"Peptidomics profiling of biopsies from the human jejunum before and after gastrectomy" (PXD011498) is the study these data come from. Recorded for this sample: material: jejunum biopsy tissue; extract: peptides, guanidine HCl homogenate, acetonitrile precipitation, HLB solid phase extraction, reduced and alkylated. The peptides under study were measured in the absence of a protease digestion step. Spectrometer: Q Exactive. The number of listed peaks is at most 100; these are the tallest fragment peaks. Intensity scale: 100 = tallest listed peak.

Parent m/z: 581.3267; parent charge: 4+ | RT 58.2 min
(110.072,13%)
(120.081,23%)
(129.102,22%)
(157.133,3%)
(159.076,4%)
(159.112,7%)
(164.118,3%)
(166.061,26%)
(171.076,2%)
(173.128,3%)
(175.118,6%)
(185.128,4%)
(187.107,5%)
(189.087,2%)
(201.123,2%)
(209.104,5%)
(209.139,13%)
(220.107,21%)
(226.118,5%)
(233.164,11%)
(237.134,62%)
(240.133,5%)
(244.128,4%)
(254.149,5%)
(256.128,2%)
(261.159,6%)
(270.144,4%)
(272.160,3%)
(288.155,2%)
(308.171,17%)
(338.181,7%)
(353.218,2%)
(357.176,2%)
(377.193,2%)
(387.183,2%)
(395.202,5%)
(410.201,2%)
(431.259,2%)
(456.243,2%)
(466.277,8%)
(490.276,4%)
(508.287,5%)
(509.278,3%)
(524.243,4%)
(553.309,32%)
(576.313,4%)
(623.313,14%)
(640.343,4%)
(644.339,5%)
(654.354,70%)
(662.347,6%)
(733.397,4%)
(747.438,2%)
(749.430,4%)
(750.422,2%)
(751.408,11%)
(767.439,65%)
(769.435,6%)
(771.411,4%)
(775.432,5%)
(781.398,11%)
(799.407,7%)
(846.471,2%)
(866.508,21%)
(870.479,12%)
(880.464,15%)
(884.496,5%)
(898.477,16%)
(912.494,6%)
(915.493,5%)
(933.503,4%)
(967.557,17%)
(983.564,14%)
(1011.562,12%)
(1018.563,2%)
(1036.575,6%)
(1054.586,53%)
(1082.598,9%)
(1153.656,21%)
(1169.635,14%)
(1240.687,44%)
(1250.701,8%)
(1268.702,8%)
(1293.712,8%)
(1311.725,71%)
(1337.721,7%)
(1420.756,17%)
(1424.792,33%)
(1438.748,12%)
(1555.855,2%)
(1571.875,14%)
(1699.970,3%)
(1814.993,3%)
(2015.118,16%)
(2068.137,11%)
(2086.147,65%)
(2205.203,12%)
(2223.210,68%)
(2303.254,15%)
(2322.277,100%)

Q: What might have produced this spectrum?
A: VHASLDKFLASVSTVLTSKYR (confidence 0.99)

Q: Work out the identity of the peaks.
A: Imm-H at 110.07, Imm-F at 120.08, internal LA-CO at 157.13, internal AS at 159.08, internal SV-CO at 159.11, internal ST-H2O at 171.08, internal SL-CO at 173.13, y(1) at 175.12, internal LA at 185.13, internal SV at 187.11, internal ST at 189.09, internal SL at 201.12, internal HA at 209.10, a(2) at 209.14, internal FL-CO at 233.16, b(2) at 237.13, internal DK at 244.13, internal ASL-H2O at 254.15, internal FL at 261.16, internal VST-H2O at 270.14, internal ASL at 272.16, internal VST at 288.16, b(3) at 308.17, y(2) at 338.18, b(4)-H2O at 377.19, b(4) at 395.20, y(3) at 466.28, b(5)-H2O at 490.28, b(5) at 508.29, y(4) at 553.31, b(11)-H2O^2 at 576.31, b(6) at 623.31, y(5) at 654.35, b(7)-H2O at 733.40, y(6)-H2O at 749.43, b(7) at 751.41, y(6) at 767.44, y(7) at 866.51, a(8) at 870.48, b(8)-H2O at 880.46, b(8) at 898.48, y(8) at 967.56, a(9) at 983.56, b(9) at 1011.56, y(9)-H2O at 1036.58, y(9) at 1054.59, b(10) at 1082.60, y(10) at 1153.66, b(11) at 1169.64, y(11) at 1240.69, b(12) at 1268.70, y(12)-H2O at 1293.71, y(12) at 1311.73, b(13)-H2O at 1337.72, b(15) at 1555.86, y(14) at 1571.88, y(15) at 1699.97, y(16) at 1814.99, y(18) at 2015.12, y(19)-H2O at 2068.14, y(19) at 2086.15, y(20)-H2O at 2205.20, y(20) at 2223.21, parent at 2322.28

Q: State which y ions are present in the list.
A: y1, y2, y3, y4, y5, y6, y7, y8, y9, y10, y11, y12, y14, y15, y16, y18, y19 and y20.

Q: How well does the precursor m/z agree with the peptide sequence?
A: The expected m/z is 581.3259, making the error +1.4 ppm.

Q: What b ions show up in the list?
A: b2, b3, b4, b5, b6, b7, b8, b9, b10, b11, b12 and b15.